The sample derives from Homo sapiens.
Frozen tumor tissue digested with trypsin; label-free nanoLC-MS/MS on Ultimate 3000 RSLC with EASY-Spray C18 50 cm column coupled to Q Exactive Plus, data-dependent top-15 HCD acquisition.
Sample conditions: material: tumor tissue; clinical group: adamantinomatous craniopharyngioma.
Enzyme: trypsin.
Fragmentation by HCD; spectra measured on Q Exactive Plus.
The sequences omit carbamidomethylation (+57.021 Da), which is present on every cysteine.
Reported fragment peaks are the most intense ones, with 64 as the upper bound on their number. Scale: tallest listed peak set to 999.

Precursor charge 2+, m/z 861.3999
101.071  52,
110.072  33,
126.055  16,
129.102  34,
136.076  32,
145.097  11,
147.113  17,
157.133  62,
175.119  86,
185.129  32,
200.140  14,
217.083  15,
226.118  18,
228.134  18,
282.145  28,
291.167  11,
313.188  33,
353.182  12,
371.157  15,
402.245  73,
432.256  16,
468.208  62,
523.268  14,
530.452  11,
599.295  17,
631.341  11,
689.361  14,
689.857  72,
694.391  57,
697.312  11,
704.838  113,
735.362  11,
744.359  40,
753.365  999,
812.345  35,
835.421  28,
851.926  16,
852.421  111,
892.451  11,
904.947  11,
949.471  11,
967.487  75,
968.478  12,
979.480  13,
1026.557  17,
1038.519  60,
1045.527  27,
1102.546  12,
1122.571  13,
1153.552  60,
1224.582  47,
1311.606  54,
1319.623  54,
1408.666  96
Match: TDPPSADAGTDYVGISR, very strong, 99%
Error: -3.0 ppm
Bonds covered: 11 of 16
Protein match: FRAS1-related extracellular matrix protein 2 (FREM2, Q5SZK8)
Measured neutral mass: 1720.785 Da
Order taken from the database: T1-D2, T10-D11, Y12-V13, G14-S16
Peak annotations: 175.119 is y1, 432.256 is y4, 694.391 is y6, 967.487 is y9, 1038.519 is y10, 1153.552 is y11, 1224.582 is y12, 1311.606 is y13, 1408.666 is y14, 704.838 is y14^2+, 753.365 is y15^2+, 217.083 is b2, 812.345 is b9, 892.451 is y8-H2O, 949.471 is y9-H2O, 744.359 is y15-H2O^2+, 282.145 is internal-PPS, 353.182 is internal-PPSA, 371.157 is internal-PSAD, 468.208 is internal-PPSAD, 136.076 is imm Y